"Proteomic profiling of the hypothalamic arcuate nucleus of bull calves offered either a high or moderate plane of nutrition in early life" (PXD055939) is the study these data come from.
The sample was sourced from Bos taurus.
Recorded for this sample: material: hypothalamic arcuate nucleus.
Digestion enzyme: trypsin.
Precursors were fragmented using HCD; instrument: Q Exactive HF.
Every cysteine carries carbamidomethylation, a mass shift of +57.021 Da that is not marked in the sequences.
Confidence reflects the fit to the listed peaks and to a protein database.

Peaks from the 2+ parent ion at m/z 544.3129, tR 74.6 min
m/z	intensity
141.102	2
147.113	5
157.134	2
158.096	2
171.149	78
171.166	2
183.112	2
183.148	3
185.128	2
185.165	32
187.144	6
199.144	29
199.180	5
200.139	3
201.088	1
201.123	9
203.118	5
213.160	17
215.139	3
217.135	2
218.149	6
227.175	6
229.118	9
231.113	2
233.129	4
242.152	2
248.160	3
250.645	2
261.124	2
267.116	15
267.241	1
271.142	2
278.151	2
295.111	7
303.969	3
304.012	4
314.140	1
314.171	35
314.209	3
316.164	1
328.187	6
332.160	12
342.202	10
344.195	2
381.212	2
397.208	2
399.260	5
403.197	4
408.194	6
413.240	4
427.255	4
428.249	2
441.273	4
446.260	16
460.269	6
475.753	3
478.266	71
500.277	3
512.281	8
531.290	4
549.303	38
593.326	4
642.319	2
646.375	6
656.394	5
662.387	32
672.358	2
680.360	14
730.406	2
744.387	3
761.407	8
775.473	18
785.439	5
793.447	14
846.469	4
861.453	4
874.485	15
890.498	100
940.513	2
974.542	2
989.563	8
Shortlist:
1. IAEVLNGLMK | probable
PTMs: none
Formula: C48H86N12O14S
Calculated mass: 1086.6107 Da
Matched intensity: 10%
Bonds covered: 6 of 9
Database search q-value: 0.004
Taxon: Bos taurus
Order not shown by the fragments: L5-L8
Ions assigned: 147.113 is y1, 157.134 is a2, 185.128 is b2, 261.124 is y2-NH3, 278.151 is y2, 314.171 is b3, 413.240 is b4, 680.360 is b7-NH3, 793.447 is b8-NH3, 974.542 is y9
Probable co-eluting peptide: VVDLLAPYAK, 2+, precursor 544.82. Ions: 199.144 is b2, 218.149 is y2, 381.212 is y3, 427.255 is b4, 478.266 is y4, 549.303 is y5, 662.387 is y6, 775.473 is y7, 890.498 is y8, 989.563 is y9